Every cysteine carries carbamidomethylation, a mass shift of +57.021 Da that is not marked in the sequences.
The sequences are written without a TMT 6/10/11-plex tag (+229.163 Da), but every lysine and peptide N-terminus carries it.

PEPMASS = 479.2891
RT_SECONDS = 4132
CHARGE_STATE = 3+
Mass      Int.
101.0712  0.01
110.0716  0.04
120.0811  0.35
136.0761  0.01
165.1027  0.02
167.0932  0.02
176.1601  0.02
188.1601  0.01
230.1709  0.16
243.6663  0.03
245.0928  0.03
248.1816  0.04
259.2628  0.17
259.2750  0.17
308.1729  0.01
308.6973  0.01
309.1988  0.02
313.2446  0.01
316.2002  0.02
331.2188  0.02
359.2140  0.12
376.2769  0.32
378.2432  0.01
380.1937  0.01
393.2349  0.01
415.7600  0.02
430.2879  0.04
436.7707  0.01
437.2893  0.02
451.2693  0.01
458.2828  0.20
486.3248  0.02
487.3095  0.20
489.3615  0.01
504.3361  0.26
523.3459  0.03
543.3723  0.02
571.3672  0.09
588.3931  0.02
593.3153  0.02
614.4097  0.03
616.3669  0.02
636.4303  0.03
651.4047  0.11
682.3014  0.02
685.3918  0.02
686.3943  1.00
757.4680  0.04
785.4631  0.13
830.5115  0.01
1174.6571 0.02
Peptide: EVIDVFQK 0.99
Mods: only the fixed ones | Elemental formula: C61[13C]8H112N12[15N]2O18 | Error: -2.3 ppm | Explained intensity: 76% | Observed mass: 1434.845 Da | Order not shown by the fragments: none
Assignments:
b4	686.39
imm F	120.08
y1	376.28
y2	504.34
b2	458.28
y2-NH3	487.31
intact tag	230.17
b5	785.46
b1	359.21
y3	651.40
b3	571.37
a2	430.29
a5	757.47
y2-H2O	486.32
a1	331.22
a3	543.37
imm Q	101.07

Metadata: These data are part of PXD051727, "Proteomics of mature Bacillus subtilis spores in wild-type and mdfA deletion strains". organism=Bacillus subtilis PY79. The sample: strain: PY79; material: mature spores; extract: high pH reversed-phase peptide fraction; fraction: 4. The digestion used trypsin. Data were collected on Orbitrap Fusion.